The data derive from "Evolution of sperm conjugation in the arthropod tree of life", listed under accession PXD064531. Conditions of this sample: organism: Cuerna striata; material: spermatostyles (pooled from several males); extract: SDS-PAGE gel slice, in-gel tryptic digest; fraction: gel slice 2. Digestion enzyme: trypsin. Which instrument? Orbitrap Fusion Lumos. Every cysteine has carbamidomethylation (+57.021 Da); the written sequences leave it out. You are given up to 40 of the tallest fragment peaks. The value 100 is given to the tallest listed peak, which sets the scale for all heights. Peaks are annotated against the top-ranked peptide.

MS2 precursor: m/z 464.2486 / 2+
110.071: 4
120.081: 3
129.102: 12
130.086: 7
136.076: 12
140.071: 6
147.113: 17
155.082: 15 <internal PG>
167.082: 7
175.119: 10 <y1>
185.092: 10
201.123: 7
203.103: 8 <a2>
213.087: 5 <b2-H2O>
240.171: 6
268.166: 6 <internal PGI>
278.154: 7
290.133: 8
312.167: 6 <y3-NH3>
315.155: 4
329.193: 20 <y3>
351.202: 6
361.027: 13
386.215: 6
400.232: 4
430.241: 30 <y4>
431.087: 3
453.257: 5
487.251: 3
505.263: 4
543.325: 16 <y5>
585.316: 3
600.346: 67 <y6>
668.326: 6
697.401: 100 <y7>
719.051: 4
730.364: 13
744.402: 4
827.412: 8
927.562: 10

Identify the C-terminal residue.
Arginine, i.e. R.

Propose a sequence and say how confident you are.
ETPGITPGR (99%)

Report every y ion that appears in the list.
y1, y3, y4, y5, y6 and y7.

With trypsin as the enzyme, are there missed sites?
Missed cleavages: none.

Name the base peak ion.
Ion: y7. m/z: 697.401. Corresponds to the last 7 residues (PGITPGR), charge 1+.

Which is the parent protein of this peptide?
Medium-chain specific acyl-CoA dehydrogenase, mitochondrial (g.20053, A0A1B6GZ82, Cuerna arida), residues 236 to 244 (other genes whose proteins hold it: 2).